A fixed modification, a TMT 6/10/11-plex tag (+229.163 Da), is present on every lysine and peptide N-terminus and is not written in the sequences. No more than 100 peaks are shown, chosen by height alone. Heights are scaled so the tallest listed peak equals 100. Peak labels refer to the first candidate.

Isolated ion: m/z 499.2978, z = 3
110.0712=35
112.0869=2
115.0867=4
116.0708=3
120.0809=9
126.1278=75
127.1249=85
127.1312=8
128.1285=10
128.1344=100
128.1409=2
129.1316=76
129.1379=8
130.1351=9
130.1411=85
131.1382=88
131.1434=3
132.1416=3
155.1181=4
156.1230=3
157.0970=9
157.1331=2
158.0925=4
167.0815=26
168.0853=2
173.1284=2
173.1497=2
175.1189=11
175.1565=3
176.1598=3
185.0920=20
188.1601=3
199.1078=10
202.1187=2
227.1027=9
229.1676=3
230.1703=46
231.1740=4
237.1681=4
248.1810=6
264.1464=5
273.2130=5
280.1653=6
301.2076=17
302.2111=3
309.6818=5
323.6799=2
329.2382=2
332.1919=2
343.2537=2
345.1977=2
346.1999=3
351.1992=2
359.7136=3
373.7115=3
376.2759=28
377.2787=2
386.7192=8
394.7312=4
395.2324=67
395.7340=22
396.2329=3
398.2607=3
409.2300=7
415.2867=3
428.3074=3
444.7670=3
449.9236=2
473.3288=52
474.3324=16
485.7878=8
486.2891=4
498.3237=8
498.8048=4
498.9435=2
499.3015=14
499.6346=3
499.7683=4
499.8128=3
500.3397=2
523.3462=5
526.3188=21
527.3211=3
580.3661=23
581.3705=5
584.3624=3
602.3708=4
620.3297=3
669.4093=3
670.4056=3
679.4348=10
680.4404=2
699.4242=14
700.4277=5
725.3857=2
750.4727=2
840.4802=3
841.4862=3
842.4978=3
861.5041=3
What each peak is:
mz,ion
376.2759,y1
523.3462,y2
580.3661,y3
679.4348,y4
750.4727,y5
485.7878,y7^2
301.2076,b1
398.2607,b2
526.3188,b3
332.1919,b4^2
373.7115,b5^2
409.2300,b6^2
323.6799,b4-17^2
273.2130,a1
499.3015,parent^3
110.0712,immonium H
120.0809,immonium F
230.1703,intact tag
126.1278,tag reporter
127.1249,tag reporter
127.1312,tag reporter
128.1285,tag reporter
128.1344,tag reporter
128.1409,tag reporter
129.1316,tag reporter
129.1379,tag reporter
130.1351,tag reporter
130.1411,tag reporter
131.1382,tag reporter
131.1434,tag reporter
132.1416,tag reporter M+1
231.1740,intact tag M+1
302.2111,b1 M+1
377.2787,y1 M+1
486.2891,y7^2 M+1
499.6346,parent^3 M+1
527.3211,b3 M+1
581.3705,y3 M+1
680.4404,y4 M+1
Candidate peptides:
1. APQHT[Dehydrated]AVGFK: highly likely
Modifications: dehydration on T5; Formula: C64[13C]8H112N16[15N]2O16; Precursor error: +0.2 ppm; Matched intensity: 66%; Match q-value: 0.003; Protein's organism: Homo sapiens; Observed mass: 1494.872 Da

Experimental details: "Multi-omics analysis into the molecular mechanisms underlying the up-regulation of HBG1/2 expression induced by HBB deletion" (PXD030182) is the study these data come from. Sample source (organism): Homo sapiens. FASP trypsin digestion, 6-plex TMT labelling, HPLC peptide fractionation, TiO2 phosphopeptide enrichment; nano-LC (EASY-nLC 1000) C18 gradient with formic acid/acetonitrile, Orbitrap Exploris 480, DDA top-15 HCD. The protease used was trypsin. Method used for fragmentation: HCD.